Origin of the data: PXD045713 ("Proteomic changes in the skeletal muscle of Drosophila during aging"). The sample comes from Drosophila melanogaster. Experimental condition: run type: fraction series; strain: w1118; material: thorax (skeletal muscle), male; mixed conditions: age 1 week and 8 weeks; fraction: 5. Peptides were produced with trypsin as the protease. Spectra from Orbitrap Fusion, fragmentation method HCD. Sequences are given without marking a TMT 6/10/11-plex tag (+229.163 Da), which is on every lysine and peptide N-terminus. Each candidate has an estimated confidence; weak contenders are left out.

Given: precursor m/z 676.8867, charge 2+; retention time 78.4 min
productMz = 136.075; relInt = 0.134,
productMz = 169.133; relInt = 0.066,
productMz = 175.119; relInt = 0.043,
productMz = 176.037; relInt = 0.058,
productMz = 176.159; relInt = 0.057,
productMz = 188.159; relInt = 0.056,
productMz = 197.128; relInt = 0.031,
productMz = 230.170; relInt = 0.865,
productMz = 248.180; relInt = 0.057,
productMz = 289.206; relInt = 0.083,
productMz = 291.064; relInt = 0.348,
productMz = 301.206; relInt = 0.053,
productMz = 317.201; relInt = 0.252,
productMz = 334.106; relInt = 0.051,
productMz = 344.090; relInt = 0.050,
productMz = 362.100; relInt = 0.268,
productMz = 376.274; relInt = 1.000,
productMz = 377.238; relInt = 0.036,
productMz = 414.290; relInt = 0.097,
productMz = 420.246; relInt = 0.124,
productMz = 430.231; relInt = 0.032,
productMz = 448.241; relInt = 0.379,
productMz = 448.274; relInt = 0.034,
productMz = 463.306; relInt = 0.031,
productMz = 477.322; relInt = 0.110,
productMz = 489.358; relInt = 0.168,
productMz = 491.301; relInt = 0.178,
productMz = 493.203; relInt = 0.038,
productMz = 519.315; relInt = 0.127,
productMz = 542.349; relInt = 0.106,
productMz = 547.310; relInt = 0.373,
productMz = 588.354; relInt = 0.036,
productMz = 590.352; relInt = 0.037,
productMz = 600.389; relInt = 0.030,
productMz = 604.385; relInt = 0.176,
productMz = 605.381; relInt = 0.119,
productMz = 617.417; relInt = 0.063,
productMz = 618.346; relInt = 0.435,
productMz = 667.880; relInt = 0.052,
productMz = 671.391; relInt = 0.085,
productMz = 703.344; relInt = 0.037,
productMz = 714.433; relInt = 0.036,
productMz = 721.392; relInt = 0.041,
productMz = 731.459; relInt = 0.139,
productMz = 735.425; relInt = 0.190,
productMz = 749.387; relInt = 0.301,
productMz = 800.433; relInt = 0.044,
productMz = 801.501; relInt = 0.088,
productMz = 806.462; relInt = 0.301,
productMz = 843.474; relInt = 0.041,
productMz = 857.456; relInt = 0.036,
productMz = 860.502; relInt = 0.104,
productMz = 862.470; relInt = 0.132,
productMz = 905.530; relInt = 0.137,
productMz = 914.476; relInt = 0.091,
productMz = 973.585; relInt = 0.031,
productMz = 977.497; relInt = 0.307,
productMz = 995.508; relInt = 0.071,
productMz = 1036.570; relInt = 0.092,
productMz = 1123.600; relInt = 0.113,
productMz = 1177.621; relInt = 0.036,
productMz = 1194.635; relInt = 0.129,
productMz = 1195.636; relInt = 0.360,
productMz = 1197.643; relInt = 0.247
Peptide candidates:
- SMVAMLDK - 99%
Modified residues: only the fixed ones; Elemental formula: C53[13C]8H107N11[15N]2O16S2; Calculated mass: 1351.7609 Da; Matched intensity: 59%; Taxon: Drosophila melanogaster; Precursor neutral mass: 1351.759 Da; Order taken from the database: none
Peaks accounted for: 376.274 y1 | 491.301 y2 | 604.385 y3 | 735.425 y4 | 806.462 y5 | 905.530 y6 | 1036.570 y7 | 317.201 b1 | 448.241 b2 | 547.310 b3 | 618.346 b4 | 749.387 b5 | 862.470 b6 | 977.497 b7 | 430.231 b2-18 | 289.206 a1 | 420.246 a2 | 519.315 a3 | 590.352 a4 | 721.392 a5 | 667.880 parent-18^2 | 230.170 cleaved tag